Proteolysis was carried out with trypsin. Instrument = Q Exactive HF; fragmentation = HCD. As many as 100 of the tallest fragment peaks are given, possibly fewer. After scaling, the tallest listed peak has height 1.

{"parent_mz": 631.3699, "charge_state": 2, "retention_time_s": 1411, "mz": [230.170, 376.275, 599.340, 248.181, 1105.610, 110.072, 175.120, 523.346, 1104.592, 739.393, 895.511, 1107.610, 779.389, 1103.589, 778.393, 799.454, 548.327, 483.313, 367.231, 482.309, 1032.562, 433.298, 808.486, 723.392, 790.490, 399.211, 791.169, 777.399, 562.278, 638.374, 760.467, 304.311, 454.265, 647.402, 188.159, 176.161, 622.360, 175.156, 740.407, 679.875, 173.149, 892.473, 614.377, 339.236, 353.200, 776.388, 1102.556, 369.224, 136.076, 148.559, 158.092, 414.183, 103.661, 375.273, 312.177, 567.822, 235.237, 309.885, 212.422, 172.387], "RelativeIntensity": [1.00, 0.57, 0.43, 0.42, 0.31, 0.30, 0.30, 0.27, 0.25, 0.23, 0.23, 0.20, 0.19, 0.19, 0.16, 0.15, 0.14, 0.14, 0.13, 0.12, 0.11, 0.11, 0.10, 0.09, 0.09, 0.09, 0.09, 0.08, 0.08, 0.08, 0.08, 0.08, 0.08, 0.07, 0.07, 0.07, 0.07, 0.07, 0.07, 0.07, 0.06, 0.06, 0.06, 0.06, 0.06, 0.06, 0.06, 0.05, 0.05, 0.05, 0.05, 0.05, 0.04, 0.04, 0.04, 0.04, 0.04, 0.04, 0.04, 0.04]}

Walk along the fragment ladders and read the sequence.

The neutral mass of the precursor (m/z 631.3699, 2+) is 1260.725 Da.

From the C-terminus, the y series, with water plus one proton (19.018) as its origin:
y1 376.275: +357.257 = K(+229.16)
y2 523.346: +147.071 = F
y3 638.374: +115.028 = D
y5 808.486: +170.112 = perhaps A + V, or G + L/I (order unknown)
y6 895.511: +87.025 = S
Step from the last y ion to MH+: 366.22 = H with the terminal +229.16

b series, reading in from the N-terminus, initial value a proton (1.007):
b1 367.231: +366.224 = H with the terminal +229.16
b2 454.265: +87.034 = S
b ion 739.393: +285.128 = perhaps E + R, or V + W (order unknown)
Remainder from the last b ion to MH+ minus water: 504.33 = perhaps F + K(+229.16) (order unknown)

What the steps support is (tmt)-HS{170.112}DFK(tmt); they leave the rest open.

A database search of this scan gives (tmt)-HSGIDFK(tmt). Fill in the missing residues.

170.112 = GI (calculated 170.106)
Calculated mass 1260.723 Da; observed 1260.725 Da.

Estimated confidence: high, 95%
Peak identities: [(230.17, "cleaved tag"), (376.28, "y1+"), (110.07, "H immonium"), (523.35, "y2+"), (739.39, "b5+"), (895.51, "y6+"), (367.23, "b1+"), (808.49, "y5+"), (638.37, "y3+"), (454.27, "b2+"), (622.36, "precursor-H2O++"), (339.24, "a1+")]